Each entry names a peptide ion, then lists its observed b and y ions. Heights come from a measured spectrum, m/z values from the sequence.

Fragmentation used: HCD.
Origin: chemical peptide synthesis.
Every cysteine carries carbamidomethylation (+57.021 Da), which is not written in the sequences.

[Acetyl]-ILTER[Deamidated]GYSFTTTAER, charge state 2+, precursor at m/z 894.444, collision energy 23
175.12,80 = y1 | 269.19,260 = b2 | 304.16,90 = y2 | 370.23,250 = b3 | 375.20,140 = y3 |
476.25,170 = y4 | 499.28,180 = b4 | 577.29,170 = y5 | 645.31,110 = y11^2 | 678.34,270 = y6 |
709.83,50 = y12^2 | 713.38,200 = b6 | 760.35,270 = y13^2 | 816.90,230 = y14^2 | 825.41,270 = y7 |
876.45,130 = b7 | 912.44,680 = y8 | 1075.51,340 = y9 | 1132.53,1000 = y10 | 1289.61,340 = y11 |
1418.65,130 = y12

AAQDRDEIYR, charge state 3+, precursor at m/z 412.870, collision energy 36
136.07,640 = imm. Y | 143.08,390 = b2 | 175.12,1000 = y1 | 338.18,590 = y2 | 348.17,20 = y5^2 |
426.22,750 = y6^2 | 451.27,440 = y3 | 483.74,470 = y7^2 | 547.76,930 = y8^2 | 580.31,400 = y4 |
583.28,840 = y9^2 | 657.30,20 = b6 | 695.34,320 = y5 | 786.34,10 = b7

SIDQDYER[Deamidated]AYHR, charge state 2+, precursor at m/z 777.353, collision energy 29
175.12,470 = y1 | 201.12,570 = b2 | 312.18,590 = y2 | 316.15,290 = b3 | 444.21,100 = b4 |
475.24,690 = y3 | 498.24,30 = y7^2 | 546.28,1000 = y4 | 555.75,30 = y8^2 | 559.24,290 = b5 |
619.78,240 = y9^2 | 677.29,790 = y10^2 | 703.36,420 = y5 | 722.30,70 = b6 | 733.84,20 = y11^2 |
832.41,500 = y6 | 851.34,70 = b7 | 995.47,570 = y7 | 1110.50,490 = y8 | 1238.55,130 = y9 |
1353.58,320 = y10 | 1379.59,30 = b11

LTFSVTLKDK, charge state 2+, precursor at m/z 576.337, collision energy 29
147.11,60 = y1 | 215.14,670 = b2 | 262.14,100 = y2 | 352.22,20 = y6^2 | 390.23,100 = y3 |
395.74,20 = y7^2 | 449.24,40 = b4 | 469.27,640 = y8^2 | 503.32,80 = y4 | 519.80,450 = y9^2 |
548.31,10 = b5 | 604.37,340 = y5 | 649.36,20 = b6 | 703.43,240 = y6 | 790.47,620 = y7 |
937.54,1000 = y8 | 1005.56,40 = b9

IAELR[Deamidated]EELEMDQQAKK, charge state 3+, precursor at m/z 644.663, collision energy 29
147.11,140 = y1 | 185.13,1000 = b2 | 275.21,90 = y2 | 301.68,50 = y5^2 | 314.17,540 = b3 |
346.24,110 = y3 | 359.20,30 = y6^2 | 424.72,120 = y7^2 | 427.26,110 = b4 | 474.30,70 = y4 |
489.24,70 = y8^2 | 545.78,160 = y9^2 | 584.34,40 = b5 | 602.36,220 = y5 | 610.30,150 = y10^2 |
665.81,170 = b11^2 | 674.82,630 = y11^2 | 717.39,270 = y6 | 753.37,310 = y12^2 | 809.91,350 = y13^2 |
842.43,60 = b7 | 848.43,440 = y7 | 874.43,580 = y14^2 | 893.44,30 = b15^2 | 909.95,670 = y15^2 |
977.47,370 = y8 | 1084.55,10 = b9 | 1090.56,210 = y9 | 1219.60,160 = y10 | 1330.62,30 = b11 |
1348.64,240 = y11

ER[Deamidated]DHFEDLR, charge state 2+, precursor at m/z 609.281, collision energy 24
175.12,50 = y1 | 287.14,20 = b2 | 288.20,1000 = y2 | 403.23,30 = y3 | 408.70,30 = y6^2 |
466.22,90 = y7^2 | 532.27,40 = y4 | 539.22,20 = b4 | 544.76,50 = y8^2 | 679.34,70 = y5 |
816.40,60 = y6 | 930.36,460 = b7